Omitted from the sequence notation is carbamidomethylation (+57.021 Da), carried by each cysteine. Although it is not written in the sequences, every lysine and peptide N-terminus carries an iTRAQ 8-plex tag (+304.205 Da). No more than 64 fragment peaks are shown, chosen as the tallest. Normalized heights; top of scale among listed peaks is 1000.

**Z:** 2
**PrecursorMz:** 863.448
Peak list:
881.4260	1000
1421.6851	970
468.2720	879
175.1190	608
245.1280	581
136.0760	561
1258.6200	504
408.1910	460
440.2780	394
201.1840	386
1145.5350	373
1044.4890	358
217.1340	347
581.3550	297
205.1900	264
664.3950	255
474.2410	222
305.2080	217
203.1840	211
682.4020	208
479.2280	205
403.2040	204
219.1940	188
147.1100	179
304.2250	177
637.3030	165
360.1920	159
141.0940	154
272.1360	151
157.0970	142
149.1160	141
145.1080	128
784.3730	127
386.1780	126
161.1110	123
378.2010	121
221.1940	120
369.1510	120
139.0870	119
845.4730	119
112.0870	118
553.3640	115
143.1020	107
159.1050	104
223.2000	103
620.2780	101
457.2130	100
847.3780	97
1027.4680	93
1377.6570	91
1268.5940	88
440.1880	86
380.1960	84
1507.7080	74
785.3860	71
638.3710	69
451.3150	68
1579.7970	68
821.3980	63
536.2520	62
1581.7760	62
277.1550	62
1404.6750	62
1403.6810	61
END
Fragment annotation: 881.4260: y_8 | 468.2720: b_1 | 175.1190: y_1 | 245.1280: PF internal | 136.0760: Imm-Y | 1258.6200: y_11 | 408.1910: YPF internal | 440.2780: a_1 | 1145.5350: y_10 | 1044.4890: y_9 | 217.1340: PF-28 internal | 581.3550: b_2 | 664.3950: b_3-18 | 474.2410: y_5 | 682.4020: b_3 | 479.2280: PFYA internal | 403.2040: y_4 | 637.3030: y_6 | 360.1920: LTY-18 internal | 272.1360: y_2-17 | 784.3730: y_7 | 386.1780: y_4-17 | 378.2010: LTY internal | 845.4730: b_4 | 112.0870: Imm-R-17 | 553.3640: a_2 | 620.2780: y_6-17 | 457.2130: y_5-17 | 1027.4680: y_9-17 | 536.2520: PFYAG internal
Ranking:
* YLTYPFYAGGNR | near certain
Explained intensity: 64%; Bond coverage: 9 of 11; From protein: Cytochrome f (petA, A0T0C9); Organism: Phaeodactylum tricornutum; Observed mass: 1724.881 Da; Order taken from the database: G9-N11

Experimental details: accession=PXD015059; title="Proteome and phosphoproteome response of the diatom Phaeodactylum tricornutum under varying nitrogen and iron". Taxon: Phaeodactylum tricornutum. The diatom Phaeodactylum tricornutum was grown under varying iron levels over a diel cycle, or under short-term nitrogen changes with different nitrogen sources. The proteome and phosphoproteome were profiled with iTRAQ labelling to find phosphorylation changes tied to nutrient status. Protease: trypsin. Instrument for these spectra: LTQ Orbitrap Velos.